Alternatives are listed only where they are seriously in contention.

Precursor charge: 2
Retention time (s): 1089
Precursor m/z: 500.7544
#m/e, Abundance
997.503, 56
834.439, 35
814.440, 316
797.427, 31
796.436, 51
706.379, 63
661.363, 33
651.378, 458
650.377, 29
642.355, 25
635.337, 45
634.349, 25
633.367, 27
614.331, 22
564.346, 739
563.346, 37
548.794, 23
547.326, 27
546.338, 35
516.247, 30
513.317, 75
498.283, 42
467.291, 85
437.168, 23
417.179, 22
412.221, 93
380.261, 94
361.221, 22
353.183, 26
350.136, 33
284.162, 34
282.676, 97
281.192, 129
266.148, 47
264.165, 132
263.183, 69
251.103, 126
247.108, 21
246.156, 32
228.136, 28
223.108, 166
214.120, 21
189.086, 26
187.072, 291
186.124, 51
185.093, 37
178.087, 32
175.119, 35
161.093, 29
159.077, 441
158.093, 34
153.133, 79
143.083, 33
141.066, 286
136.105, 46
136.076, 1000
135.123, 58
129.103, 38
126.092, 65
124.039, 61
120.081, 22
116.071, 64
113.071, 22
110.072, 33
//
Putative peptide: GEYSPSVQK(+6.02)
Certainty: 0.99
Error: -2.6 ppm
Explained intensity: 75%
Bond coverage: 7 of 8
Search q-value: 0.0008
Residues the ladder does not order: G1-E2
Assigned peaks:
m/z 135.12: y1-H2O+
m/z 136.08: imm. Y
m/z 136.11: y1-NH3+
m/z 153.13: y1+
m/z 159.08: a2+
m/z 185.09: int. SP
m/z 187.07: b2+
m/z 223.11: int. YS-CO
m/z 228.14: int. VQ
m/z 251.10: int. YS
m/z 263.18: y2-H2O+
m/z 264.17: y2-NH3+
m/z 266.15: int. PSV-H2O
m/z 281.19: y2+
m/z 282.68: y5++
m/z 284.16: int. PSV
m/z 350.14: b3+
m/z 380.26: y3+
m/z 412.22: int. PSVQ
m/z 437.17: b4+
m/z 467.29: y4+
m/z 546.34: y5-H2O+
m/z 564.35: y5+
m/z 633.37: y6-H2O+
m/z 634.35: y6-NH3+
m/z 651.38: y6+
m/z 796.44: y7-H2O+
m/z 814.44: y7+

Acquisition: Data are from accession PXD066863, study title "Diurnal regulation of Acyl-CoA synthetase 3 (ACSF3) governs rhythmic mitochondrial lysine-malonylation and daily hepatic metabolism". The sample material stems from Mus musculus. Conditions of this sample: material: liver; genotype: Acsf3 knockdown (sh-Acsf3); time: 21 hour; extract: anti-malonyl-lysine antibody enrichment; spike-in: heavy SILAC liver reference mix. Digestion was done with trypsin. Acquisition details: instrument Orbitrap Exploris 480, fragmentation HCD.